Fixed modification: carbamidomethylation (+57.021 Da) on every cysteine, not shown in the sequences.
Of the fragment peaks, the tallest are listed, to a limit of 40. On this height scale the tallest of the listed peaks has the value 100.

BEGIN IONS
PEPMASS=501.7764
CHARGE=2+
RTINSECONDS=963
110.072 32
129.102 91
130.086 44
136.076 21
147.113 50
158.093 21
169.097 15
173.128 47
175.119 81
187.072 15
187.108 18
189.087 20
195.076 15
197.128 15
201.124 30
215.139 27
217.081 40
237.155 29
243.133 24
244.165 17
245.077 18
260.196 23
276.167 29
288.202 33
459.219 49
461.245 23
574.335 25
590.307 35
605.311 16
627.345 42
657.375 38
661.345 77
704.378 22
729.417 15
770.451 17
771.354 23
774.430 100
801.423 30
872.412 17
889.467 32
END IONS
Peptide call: LGQVEESLK, good, 90%
Modified residues: none; Formula: C43H75N11O16; Calculated mass: 1001.5393 Da; Species: Apis mellifera; Measured neutral mass: 1001.538 Da; Residues the ladder does not order: G2-Q3, E5-S7
Identified fragments:
129.102  y1-18
130.086  y1-17
147.113  y1
260.196  y2
605.311  y5
704.378  y6
889.467  y8

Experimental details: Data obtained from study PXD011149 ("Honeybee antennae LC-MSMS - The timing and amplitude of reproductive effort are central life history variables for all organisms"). Taxonomy: Apis mellifera. The protein sample was treated with trypsin for digestion. MS/MS acquired on Q Exactive.